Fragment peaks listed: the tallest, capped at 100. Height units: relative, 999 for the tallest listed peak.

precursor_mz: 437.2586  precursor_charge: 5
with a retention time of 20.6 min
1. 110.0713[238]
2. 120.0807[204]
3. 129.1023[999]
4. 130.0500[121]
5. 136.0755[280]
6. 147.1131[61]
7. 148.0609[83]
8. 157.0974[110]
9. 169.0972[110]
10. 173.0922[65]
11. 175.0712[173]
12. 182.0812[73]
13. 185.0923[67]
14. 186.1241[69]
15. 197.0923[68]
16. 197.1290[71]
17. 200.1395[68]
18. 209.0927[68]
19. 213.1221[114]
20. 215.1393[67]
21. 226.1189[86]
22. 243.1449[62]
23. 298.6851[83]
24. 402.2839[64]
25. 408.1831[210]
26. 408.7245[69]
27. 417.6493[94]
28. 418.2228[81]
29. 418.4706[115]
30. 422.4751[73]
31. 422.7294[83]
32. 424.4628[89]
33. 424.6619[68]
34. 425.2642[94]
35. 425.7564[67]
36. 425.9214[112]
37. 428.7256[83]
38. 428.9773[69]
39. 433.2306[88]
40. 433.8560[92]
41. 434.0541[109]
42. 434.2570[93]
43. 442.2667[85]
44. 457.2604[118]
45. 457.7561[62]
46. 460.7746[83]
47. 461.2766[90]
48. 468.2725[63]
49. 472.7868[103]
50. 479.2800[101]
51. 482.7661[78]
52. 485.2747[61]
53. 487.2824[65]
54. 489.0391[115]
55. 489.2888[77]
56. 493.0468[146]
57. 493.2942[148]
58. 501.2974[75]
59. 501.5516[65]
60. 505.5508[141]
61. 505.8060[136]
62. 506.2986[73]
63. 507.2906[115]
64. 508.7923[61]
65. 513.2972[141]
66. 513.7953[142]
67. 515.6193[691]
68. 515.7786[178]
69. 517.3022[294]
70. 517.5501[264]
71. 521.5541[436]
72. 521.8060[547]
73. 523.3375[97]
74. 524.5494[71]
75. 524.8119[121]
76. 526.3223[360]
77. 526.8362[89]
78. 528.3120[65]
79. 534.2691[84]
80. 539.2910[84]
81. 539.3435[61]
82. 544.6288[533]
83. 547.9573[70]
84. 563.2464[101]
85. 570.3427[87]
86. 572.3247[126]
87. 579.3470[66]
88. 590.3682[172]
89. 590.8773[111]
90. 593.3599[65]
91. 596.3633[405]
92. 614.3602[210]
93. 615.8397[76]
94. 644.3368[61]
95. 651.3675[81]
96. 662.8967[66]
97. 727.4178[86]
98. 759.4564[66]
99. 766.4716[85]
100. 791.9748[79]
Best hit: VNKMKKEGKLIM[Oxidation]GIGHRVK
Conf.: very strong, 99%
Runners-up: nothing close
Calculated mass: 2181.2602 Da; Precursor mass error: -1.6 ppm; Explained intensity: 27%; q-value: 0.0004; From protein: ATP-citrate synthase (ACLY, P53396); Species: Homo sapiens; Measured neutral mass: 2181.257 Da
Interpreted peaks:
mz,ion
129.1023,y1-H2O
596.3633,y5
110.0713,imm. H
614.3602,y16^3+
513.7953,y9^2+
513.2972,b9-H2O^2+
457.2604,y8^2+
434.0541,precursor-NH3^5+ isotope
434.2570,precursor-NH3^5+ 2nd isotope
433.8560,precursor-NH3^5+
424.4628,precursor-CH4SO^5+
570.3427,y10^2+
727.4178,y13^2+
766.4716,y7
442.2667,y12^3+
298.6851,y5^2+
186.1241,a2
197.0923,b2-NH3
424.6619,precursor-CH4SO^5+ isotope
579.3470,y5-NH3
662.8967,y12^2+
402.2839,y3
485.2747,y13^3+
539.3435,y4
147.1131,y1

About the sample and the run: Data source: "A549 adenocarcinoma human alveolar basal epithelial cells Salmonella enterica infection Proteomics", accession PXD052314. Organisms in this study: Escherichia coli and Homo sapiens. Sample conditions: strain: A549; material: cells. These peptides were analyzed without prior protease digestion. The fragmentation method was HCD, and the measurements were made on Orbitrap Exploris 480.